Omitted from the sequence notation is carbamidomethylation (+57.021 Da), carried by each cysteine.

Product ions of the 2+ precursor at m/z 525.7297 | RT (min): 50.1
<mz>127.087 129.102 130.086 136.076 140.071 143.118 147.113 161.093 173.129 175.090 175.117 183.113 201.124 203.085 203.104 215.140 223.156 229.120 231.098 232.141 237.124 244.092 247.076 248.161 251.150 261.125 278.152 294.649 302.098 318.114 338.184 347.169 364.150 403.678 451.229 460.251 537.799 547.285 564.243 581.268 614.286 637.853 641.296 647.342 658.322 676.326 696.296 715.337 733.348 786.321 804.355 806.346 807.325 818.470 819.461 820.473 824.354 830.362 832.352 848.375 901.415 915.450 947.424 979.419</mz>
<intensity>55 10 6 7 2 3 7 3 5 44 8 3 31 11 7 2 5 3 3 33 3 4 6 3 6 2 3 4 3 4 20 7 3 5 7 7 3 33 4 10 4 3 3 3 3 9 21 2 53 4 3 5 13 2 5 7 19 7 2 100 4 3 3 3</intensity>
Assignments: 175.117 [y1 +R], 232.141 [y2 +G], 347.169 [y3 +D], 460.251 [y4 +L], 547.285 [y5 +S], 676.326 [y6 +E], 733.348 [y7 +G], 848.375 [y8 +N[+0.9840]], 979.419 [y9 +M], 203.085 [b2 +AM], 318.114 [b3 +N[+0.9840]], 658.322 [y6-H2O], 715.337 [y7-H2O], 830.362 [y8-H2O], 175.090 [a2], 173.129 [internal SL-CO], 183.113 [internal SL-H2O], 201.124 [internal SL], 229.120 [internal LD], 247.076 [internal MN[+0.9840]], 302.098 [internal N[+0.9840]GE]
Best candidate: AMN[+0.9840]GESLDGR - 99%
Modifications: deamidation on N3 | Calculated mass: 1049.4448 Da | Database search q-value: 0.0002 | Protein match: RNA-binding protein 3 (RBM3, P98179) | Location: 66-75 | Species: Homo sapiens

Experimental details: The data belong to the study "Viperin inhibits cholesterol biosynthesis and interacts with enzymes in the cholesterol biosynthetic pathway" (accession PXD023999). organism=Homo sapiens. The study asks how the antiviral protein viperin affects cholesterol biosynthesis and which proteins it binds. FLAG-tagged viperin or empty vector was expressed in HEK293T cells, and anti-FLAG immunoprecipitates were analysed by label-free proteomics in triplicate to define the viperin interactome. Experimental condition: strain: HEK293T; material: cells; genotype: 3x-FLAG empty vector; treatment: anti-FLAG pull-down; extract: anti-FLAG immunoprecipitation. Proteins were proteolysed with trypsin. Data were collected with HCD fragmentation on Orbitrap Fusion.